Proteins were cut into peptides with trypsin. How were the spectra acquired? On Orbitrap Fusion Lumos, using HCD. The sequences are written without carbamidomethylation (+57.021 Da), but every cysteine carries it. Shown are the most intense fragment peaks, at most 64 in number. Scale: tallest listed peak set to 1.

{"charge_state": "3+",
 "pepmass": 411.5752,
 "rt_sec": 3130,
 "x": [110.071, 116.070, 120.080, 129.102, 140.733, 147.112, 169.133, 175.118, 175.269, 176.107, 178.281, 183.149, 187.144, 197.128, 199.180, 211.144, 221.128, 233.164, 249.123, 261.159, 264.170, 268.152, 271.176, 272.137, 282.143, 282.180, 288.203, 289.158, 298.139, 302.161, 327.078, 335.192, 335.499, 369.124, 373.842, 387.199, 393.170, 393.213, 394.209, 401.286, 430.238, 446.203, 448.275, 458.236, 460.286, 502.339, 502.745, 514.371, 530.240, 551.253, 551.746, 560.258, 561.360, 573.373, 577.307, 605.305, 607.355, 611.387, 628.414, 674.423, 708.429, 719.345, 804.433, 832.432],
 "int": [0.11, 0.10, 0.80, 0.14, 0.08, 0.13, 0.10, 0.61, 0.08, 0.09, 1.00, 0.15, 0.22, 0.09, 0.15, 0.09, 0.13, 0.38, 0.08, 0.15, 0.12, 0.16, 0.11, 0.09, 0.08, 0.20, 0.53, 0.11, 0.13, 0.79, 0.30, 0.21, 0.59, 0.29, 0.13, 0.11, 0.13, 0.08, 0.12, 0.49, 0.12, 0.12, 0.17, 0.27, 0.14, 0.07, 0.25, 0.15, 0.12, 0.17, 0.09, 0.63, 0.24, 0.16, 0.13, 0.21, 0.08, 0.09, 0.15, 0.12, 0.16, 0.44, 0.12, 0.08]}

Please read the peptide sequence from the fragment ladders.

In neutral form, the 3+ precursor at m/z 411.5752 has a mass of 1231.704 Da.

Start at 19.018 (water plus a proton) and follow the y series from the C-terminus:
y1 175.118: +156.100 = R
y2 288.203: +113.085 = L/I
y3 401.286: +113.083 = L/I
y4 514.371: +113.085 = L/I
y5 628.414: +114.043 = N
Difference between MH+ and the last y ion: 604.30 = a gap of unknown composition

The b series goes from the N-terminus, and its starting value is a proton (1.007):
b 387.199: +386.192 = a gap of unknown composition
b 458.236: +71.037 = A
b 605.305: +147.069 = F
b 719.345: +114.040 = N
b 832.432: +113.087 = L/I
Last b ion to whole peptide (MH+, less water): 382.27 = a gap of unknown composition

Putting the steps together: <386.192>AFNLLLR. This is not a full sequence. Leu and Ile weigh the same, so both are written L.

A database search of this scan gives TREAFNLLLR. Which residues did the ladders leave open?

The gap of 386.192 is TRE, calculated 386.191.
The peptide's calculated mass is 1231.704 Da.

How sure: 0.99
Peak assignments:
120.080 immonium F
175.118 y1
288.203 y2
401.286 y3
719.345 b6
458.236 b4
605.305 b5
514.371 y4
628.414 y5
577.307 a5
804.433 a7
430.238 a4
387.199 b3
271.176 y2-NH3
611.387 y5-NH3
832.432 b7